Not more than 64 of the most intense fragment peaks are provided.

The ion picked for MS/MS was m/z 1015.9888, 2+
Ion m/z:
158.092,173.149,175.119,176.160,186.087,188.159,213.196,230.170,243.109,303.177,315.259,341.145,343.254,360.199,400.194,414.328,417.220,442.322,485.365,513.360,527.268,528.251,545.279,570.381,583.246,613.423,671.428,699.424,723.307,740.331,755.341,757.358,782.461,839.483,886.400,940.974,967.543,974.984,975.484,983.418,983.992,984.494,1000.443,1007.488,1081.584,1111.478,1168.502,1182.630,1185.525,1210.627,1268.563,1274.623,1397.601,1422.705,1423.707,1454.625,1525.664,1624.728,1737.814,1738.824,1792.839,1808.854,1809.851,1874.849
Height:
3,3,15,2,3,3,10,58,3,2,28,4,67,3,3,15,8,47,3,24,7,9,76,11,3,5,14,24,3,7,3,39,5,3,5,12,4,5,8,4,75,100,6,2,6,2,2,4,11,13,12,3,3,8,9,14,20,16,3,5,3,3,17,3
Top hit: [TMT6plex]-LVAGEM[Oxidation]GQNEPDQGGQR
Assignment confidence: 99%
Precursor error: -2.9 ppm
Bonds covered: 14 of 16
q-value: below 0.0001
From protein: Structural maintenance of chromosomes protein (SMC1A, A0A5F5PWV0)
Protein's organism: Equus caballus
Precursor neutral mass: 2029.963 Da
Order taken from the database: G7-Q8, P11-D12
Peak assignments: 158.092 -> y(1)-NH3, 175.119 -> y(1), 186.087 -> internal GQ, 230.170 -> intact tag, 243.109 -> internal QN, 303.177 -> y(2), 315.259 -> a(1), 341.145 -> internal NEP, 343.254 -> b(1), 360.199 -> y(3), 400.194 -> y(4)-NH3, 414.328 -> a(2), 417.220 -> y(4), 442.322 -> b(2), 485.365 -> a(3), 513.360 -> b(3), 528.251 -> y(5)-NH3, 545.279 -> y(5), 570.381 -> b(4), 583.246 -> internal PDQGGQ, 671.428 -> a(5), 699.424 -> b(5), 740.331 -> y(7)-NH3, 757.358 -> y(7), 782.461 -> b(6)-CH4SO, 839.483 -> b(7)-CH4SO, 886.400 -> y(8), 967.543 -> b(8)-CH4SO, 983.418 -> y(9)-NH3, 983.992 -> prec-CH4SO++, 984.494 -> prec-CH4SO++ isotope, 1000.443 -> y(9), 1081.584 -> b(9)-CH4SO, 1111.478 -> y(10)-NH3, 1168.502 -> y(11)-NH3, 1185.525 -> y(11), 1210.627 -> b(10)-CH4SO, 1268.563 -> y(12)-CH4SO, 1274.623 -> b(10), 1397.601 -> y(13)-CH4SO, 1422.705 -> b(12)-CH4SO, 1423.707 -> b(12)-CH4SO isotope, 1454.625 -> y(14)-CH4SO, 1525.664 -> y(15)-CH4SO, 1624.728 -> y(16)-CH4SO

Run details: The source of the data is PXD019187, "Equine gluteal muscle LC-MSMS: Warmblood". Species of origin: Equus caballus. Recorded for this sample: strain: Warmblood; material: gluteus medius muscle; mixed groups: myofibrillar myopathy and control horses in one TMT10 set; extract: RIPA buffer protein extract, tryptic peptides. Digested with trypsin. MS instrument: Q Exactive HF.